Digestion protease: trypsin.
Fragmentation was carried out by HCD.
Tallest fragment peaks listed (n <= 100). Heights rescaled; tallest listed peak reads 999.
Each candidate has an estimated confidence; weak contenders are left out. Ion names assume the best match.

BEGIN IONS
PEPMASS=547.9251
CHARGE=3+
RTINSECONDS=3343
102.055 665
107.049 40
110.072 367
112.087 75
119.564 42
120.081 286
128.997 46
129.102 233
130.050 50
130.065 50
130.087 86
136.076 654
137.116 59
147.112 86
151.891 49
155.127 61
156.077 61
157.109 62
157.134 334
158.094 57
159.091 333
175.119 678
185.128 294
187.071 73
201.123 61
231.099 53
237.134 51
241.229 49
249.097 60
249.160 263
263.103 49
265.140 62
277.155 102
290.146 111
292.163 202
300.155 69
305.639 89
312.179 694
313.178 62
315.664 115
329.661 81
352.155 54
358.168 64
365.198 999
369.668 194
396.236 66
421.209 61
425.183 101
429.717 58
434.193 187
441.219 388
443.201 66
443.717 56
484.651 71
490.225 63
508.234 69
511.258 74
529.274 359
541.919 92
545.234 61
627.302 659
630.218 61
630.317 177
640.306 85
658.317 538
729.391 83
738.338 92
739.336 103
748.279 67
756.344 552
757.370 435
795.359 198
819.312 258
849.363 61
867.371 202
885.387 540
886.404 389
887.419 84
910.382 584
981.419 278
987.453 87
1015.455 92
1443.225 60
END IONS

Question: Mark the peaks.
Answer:
y1: 175.12
y2: 312.18
y3: 441.22
y4: 627.30
y5: 756.34
y6: 885.39
y6 2+: 443.20
b4: 529.27
b4 2+: 265.14
b5: 658.32
b5 2+: 329.66
b7 2+: 443.72
b8 2+: 508.23
y1-H2O: 157.11
y1-NH3: 158.09
y4-NH3 2+: 305.64
y5-H2O: 738.34
y5-H2O 2+: 369.67
y6-H2O: 867.37
y6-H2O 2+: 434.19
b3-H2O: 396.24
b4-H2O: 511.26
b5-H2O: 640.31
a5: 630.32
precursor-H2O 3+: 541.92
immonium E: 102.06
immonium H: 110.07
immonium R-NH3: 112.09
immonium W: 159.09

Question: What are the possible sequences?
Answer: RKEDEVEEWQ(deam)HR
Probability: 0.99

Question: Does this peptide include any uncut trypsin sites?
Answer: 2; cleavage was missed after R1 and K2.